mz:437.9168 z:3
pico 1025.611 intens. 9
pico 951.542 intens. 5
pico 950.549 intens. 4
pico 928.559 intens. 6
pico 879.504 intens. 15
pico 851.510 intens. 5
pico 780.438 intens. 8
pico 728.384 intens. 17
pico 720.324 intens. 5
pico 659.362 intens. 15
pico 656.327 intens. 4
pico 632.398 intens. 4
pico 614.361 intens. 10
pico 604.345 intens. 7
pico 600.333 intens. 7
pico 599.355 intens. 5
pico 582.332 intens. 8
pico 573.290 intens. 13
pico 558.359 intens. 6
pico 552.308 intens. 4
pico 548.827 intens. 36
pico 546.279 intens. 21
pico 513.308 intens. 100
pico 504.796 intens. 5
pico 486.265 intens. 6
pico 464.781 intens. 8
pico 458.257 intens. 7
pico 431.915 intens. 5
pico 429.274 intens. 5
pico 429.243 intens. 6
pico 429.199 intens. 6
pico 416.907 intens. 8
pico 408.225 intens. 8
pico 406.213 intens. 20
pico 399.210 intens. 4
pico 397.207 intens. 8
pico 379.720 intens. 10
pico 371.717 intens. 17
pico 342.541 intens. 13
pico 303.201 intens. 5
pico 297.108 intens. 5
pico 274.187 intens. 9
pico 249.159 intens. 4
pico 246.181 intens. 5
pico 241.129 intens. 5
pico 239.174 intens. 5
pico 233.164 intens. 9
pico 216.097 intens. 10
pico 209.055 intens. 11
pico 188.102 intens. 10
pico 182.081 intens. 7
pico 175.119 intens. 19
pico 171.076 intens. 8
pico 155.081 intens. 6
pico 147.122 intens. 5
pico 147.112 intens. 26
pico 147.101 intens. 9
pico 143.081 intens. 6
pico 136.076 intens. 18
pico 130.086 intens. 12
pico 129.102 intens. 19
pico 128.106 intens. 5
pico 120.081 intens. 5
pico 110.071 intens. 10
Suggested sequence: NTAPNIRELGVK
Assignment confidence: 0.99
Mods: none
Molecular formula: C56H98N18O18
Mass error: -1.6 ppm
Bond coverage: 7 of 11
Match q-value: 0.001
Interpreted peaks:
- y1-H2O, 129.102
- y1-NH3, 130.086
- y1, 147.112
- a2, 188.102
- b2, 216.097
- y2, 246.181
- y3, 303.201
- y9^3, 342.541
- precursor-H2O^3, 431.915
- y8^2, 464.781
- y9-NH3^2, 504.796
- y9^2, 513.308
- y10^2, 548.827
- y11^2, 599.355
- y8, 928.559
- y9, 1025.611

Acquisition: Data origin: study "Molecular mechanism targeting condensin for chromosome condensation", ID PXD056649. The sample is from Saccharomyces cerevisiae. The sample: material: recombinant Sgo1 (350-590) with Ycg1 (6-932, delta 499-555)-Brn1 (384-529); treatment: BS3 crosslinking; extract: gel band, trypsin digest. For digestion, trypsin was used. Acquired on Orbitrap Fusion Lumos.